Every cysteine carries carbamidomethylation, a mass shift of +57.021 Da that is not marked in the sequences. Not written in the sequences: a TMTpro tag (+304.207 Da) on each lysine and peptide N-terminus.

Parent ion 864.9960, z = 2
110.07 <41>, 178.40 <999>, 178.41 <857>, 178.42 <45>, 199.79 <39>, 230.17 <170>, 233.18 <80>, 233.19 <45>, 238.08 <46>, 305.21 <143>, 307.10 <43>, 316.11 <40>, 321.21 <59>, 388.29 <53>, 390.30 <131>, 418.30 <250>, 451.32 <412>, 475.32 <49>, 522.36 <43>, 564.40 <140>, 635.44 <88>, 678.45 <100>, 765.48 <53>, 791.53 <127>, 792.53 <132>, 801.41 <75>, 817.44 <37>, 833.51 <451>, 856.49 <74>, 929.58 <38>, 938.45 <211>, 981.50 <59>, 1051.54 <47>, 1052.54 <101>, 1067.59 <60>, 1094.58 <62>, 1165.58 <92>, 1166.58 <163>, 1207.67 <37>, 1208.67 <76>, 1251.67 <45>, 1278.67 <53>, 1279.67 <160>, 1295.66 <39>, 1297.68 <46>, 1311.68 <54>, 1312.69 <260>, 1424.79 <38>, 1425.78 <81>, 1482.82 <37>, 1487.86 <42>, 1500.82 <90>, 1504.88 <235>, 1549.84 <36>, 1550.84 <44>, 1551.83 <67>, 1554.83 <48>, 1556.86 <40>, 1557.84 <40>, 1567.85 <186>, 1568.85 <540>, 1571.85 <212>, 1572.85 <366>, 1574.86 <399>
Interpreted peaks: 451.32 y1, 418.30 b1, 938.45 b6, 305.21 intact tag, 564.40 y2, 390.30 a1, 791.53 y4, 678.45 y3, 1165.58 b8, 1311.68 y9, 1278.67 b9, 475.32 b2, 1051.54 b7
What it could be: {"IGSTCDLNLK": "confident"}
PTMs: only the fixed ones
Precursor mass error: +2.2 ppm
Backbone bonds with an ion: 6 of 9
Source protein: Filamin-C (FLNC, Q14315)
Residues: 2150-2159
Precursor neutral mass: 1727.977 Da
Order not fixed by the main ion series: S3-D6

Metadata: Sample species: Homo sapiens. The digesting enzyme was trypsin. The mass spectrometer used was Orbitrap Fusion Lumos, with HCD as the fragmentation method.